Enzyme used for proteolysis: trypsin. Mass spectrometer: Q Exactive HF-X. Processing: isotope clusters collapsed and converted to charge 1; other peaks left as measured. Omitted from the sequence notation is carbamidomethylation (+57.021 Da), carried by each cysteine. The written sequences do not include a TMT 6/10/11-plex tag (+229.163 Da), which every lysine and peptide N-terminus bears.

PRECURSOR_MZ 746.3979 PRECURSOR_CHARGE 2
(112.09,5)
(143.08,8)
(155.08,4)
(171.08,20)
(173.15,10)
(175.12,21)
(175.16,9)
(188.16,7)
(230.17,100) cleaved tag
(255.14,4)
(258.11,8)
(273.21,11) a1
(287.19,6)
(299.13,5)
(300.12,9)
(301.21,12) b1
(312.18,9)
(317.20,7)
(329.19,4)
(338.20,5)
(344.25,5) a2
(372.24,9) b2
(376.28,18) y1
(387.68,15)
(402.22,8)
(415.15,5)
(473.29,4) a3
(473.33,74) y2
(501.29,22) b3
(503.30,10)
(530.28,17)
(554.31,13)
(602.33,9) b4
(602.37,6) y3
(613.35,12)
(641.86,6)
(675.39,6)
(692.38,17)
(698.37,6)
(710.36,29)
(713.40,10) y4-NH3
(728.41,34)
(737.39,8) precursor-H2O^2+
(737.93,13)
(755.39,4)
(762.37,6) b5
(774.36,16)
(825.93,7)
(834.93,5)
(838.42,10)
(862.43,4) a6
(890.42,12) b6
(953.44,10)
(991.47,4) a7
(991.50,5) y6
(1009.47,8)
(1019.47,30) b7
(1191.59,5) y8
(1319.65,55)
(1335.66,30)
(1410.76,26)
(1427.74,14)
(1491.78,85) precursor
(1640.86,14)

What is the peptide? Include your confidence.
AAETCQEPK, firm

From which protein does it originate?
NADH dehydrogenase [ubiquinone] 1 alpha subcomplex assembly factor 4 (NDUFAF4, Q9P032), residues 83 to 91.

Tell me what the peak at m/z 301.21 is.
m/z 301.21, ion b1, the first residue (A), charge 1+.

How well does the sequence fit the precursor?
Theoretical m/z 746.3975; mass error +0.5 ppm.

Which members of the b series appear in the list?
b1, b2, b3, b4, b5, b6 and b7.